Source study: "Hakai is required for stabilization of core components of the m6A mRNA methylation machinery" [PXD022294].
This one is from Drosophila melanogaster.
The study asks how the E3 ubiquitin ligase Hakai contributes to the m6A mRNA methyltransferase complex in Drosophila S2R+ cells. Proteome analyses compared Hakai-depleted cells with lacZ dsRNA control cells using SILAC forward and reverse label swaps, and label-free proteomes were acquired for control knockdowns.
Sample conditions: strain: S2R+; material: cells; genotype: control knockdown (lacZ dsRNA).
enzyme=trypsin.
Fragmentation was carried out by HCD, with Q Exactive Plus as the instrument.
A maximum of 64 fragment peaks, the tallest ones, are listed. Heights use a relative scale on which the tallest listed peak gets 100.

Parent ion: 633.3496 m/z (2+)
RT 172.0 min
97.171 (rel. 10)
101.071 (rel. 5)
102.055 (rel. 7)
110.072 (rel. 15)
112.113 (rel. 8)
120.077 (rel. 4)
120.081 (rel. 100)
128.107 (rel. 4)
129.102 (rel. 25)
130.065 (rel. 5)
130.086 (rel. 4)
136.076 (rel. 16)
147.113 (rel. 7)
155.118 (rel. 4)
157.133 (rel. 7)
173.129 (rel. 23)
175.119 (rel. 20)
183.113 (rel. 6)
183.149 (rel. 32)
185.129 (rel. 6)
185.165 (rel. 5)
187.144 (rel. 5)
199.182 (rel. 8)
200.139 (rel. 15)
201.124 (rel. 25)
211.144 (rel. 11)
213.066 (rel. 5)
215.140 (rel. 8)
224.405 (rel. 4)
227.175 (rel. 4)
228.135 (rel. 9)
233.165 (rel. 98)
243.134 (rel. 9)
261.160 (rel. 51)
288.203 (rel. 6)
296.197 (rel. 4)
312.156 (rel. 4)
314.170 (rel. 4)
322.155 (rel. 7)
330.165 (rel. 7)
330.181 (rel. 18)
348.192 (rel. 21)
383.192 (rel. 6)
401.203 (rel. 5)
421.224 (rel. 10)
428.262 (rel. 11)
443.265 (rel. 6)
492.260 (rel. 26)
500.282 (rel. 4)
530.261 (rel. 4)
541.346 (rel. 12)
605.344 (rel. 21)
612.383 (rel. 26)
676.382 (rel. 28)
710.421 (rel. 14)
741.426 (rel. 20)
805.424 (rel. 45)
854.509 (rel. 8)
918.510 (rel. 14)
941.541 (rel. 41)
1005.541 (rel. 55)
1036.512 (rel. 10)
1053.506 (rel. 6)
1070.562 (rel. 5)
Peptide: FLSLEAIAVM[Oxidation]R (confidence 99%)
Modifications: oxidation on M10 | Theoretical neutral mass: 1264.6849 Da | Precursor mass error: -0.2 ppm | Matched intensity: 74% | Bond coverage: 9 of 10 | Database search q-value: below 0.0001 | Observed mass: 1264.685 Da | Order taken from the database: F1-L2
Matched peaks:
175.119,y(1)
322.155,y(2)
421.224,y(3)
492.260,y(4)
605.344,y(5)
676.382,y(6)
805.424,y(7)
918.510,y(8)
1005.541,y(9)
261.160,b(2)
348.192,b(3)
428.262,y(4)-CH4SO
541.346,y(5)-CH4SO
612.383,y(6)-CH4SO
741.426,y(7)-CH4SO
854.509,y(8)-CH4SO
941.541,y(9)-CH4SO
330.181,b(3)-H2O
443.265,b(4)-H2O
233.165,a(2)
157.133,internal AI-CO
173.129,internal LS-CO
183.113,internal LS-H2O
185.129,internal AI
201.124,internal LS
215.140,internal LE-CO
243.134,internal LE
312.156,internal SLE-H2O
314.170,internal LEA
330.165,internal SLE
401.203,internal SLEA
102.055,imm(E)
120.081,imm(F)